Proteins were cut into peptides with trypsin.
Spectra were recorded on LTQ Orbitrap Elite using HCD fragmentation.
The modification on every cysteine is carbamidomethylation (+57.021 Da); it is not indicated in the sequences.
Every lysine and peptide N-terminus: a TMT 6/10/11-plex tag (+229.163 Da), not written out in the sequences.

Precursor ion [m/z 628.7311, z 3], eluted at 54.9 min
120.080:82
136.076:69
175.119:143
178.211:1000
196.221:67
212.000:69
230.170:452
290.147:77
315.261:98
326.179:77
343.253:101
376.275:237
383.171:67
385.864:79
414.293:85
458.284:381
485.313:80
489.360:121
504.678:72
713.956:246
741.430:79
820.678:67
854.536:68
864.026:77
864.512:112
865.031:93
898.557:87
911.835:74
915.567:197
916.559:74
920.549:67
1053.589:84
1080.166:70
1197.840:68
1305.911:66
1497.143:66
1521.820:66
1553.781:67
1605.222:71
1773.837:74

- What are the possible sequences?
  - LDPGKPESILK (confidence 99%)

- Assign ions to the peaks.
  230.170 (whole tag), 315.261 (a1), 343.253 (b1), 376.275 (y1), 458.284 (b2), 485.313 (b5^2), 489.360 (y2), 713.956 (y9^2), 898.557 (y6-NH3), 915.567 (y6)

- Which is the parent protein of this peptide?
  LRP chaperone MESD (Mesd, Q9ERE7), residues 87 to 97.

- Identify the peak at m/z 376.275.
  At m/z 376.275: y1, corresponding to the last residue (K), charge 1+.

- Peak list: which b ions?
  b1, b2 and b5.